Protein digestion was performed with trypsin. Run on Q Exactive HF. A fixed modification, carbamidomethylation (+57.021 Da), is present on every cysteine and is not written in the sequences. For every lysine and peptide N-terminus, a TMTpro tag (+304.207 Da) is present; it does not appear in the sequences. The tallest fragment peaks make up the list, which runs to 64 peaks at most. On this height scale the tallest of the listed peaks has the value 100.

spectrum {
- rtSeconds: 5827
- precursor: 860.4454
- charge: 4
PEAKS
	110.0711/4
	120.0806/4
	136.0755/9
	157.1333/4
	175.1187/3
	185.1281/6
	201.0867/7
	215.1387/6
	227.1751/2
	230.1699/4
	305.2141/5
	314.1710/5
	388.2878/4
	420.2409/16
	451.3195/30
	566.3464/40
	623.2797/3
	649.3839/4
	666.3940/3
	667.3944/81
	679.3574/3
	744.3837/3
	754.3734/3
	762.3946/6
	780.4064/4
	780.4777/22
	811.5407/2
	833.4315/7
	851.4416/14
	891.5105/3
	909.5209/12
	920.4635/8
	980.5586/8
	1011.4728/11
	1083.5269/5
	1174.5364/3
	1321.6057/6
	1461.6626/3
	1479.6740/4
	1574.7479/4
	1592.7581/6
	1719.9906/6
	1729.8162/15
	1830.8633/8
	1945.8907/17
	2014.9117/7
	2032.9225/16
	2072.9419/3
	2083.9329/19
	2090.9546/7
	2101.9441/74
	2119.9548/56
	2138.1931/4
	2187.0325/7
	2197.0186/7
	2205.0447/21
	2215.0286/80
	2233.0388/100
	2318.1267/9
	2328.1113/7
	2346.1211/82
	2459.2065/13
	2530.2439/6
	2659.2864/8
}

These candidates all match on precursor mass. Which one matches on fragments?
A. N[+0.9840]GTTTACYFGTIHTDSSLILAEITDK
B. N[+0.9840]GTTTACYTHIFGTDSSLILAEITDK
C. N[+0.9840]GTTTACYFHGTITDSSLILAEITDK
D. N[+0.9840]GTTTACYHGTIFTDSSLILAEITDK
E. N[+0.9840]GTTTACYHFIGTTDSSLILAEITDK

Candidate A, N[+0.9840]GTTTACYFGTIHTDSSLILAEITDK. b and y ions matched: 25 for A, 22 for B, 23 for C, 22 for D and 22 for E.

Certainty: 99%
Annotated peaks: 110.0711: imm H; 120.0806: imm F; 136.0755: imm Y; 157.1333: int(LA-CO); 185.1281: int(LA); 201.0867: int(AE); 215.1387: int(TI); 227.1751: int(LI); 305.2141: whole tag; 314.1710: int(LAE); 420.2409: b1; 451.3195: y1; 566.3464: y2; 649.3839: y3-H2O; 667.3944: y3; 679.3574: b4; 762.3946: b5-H2O; 780.4064: b5; 780.4777: y4; 833.4315: b6-H2O; 851.4416: b6; 891.5105: y5-H2O; 909.5209: y5; 980.5586: y6; 1011.4728: b7; 1174.5364: b8; 1321.6057: b9; 1461.6626: b11-H2O; 1479.6740: b11; 1574.7479: b12-H2O; 1592.7581: b12; 1729.8162: b13; 1830.8633: b14; 1945.8907: b15; 2014.9117: b16-H2O; 2032.9225: b16; 2101.9441: b17-H2O; 2119.9548: b17; 2205.0447: a18; 2215.0286: b18-H2O; 2233.0388: b18; 2318.1267: a19; 2328.1113: b19-H2O; 2346.1211: b19; 2459.2065: b20; 2530.2439: b21; 2659.2864: b22